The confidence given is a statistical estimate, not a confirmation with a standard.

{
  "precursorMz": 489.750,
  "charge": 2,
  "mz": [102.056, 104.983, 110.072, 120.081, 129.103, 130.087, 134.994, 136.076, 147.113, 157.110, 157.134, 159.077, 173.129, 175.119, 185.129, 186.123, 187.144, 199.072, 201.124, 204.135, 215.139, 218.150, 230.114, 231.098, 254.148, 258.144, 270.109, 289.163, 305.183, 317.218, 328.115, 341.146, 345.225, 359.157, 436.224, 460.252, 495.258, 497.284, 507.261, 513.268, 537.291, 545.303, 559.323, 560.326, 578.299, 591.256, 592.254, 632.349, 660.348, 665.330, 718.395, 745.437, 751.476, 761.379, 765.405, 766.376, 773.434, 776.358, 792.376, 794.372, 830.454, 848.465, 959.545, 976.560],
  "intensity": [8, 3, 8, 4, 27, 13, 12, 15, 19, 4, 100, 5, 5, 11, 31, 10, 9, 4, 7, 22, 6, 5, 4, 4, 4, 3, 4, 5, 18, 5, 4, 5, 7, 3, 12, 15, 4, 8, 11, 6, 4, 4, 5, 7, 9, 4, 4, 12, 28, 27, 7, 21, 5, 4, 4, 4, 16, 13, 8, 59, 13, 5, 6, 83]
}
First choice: AIESAAMSAK
How sure: near certain
Modified residues: none
Formula: C40H71N11O15S
Calculated monoisotopic mass: 977.4852 Da
Explained intensity: 46%
Bonds covered: 8 of 9
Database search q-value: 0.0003
Protein: non-specific serine/threonine protein kinase (Tb03.3K10.210, Q57V67)
Residues: 50-59
Protein's organism: Trypanosoma brucei
Peaks accounted for:
  147.11 y1
  218.15 y2
  305.18 y3
  436.22 y4
  507.26 y5
  578.30 y6
  665.33 y7
  794.37 y8
  185.13 b2
  129.10 y1-H2O
  130.09 y1-NH3
  201.12 y2-NH3
  776.36 y8-H2O
  157.13 a2
  159.08 int. SA
  230.11 int. SAA
  359.16 int. ESAA
  102.06 immonium E

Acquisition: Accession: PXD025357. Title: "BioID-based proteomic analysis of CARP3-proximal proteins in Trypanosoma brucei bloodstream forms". Sample organism: Trypanosoma brucei. Proteins were subjected to digestion with trypsin. The peptides were measured on Q Exactive. The peak lists were processed by MaxQuant, which moves fragments of known charge to their 1+ m/z.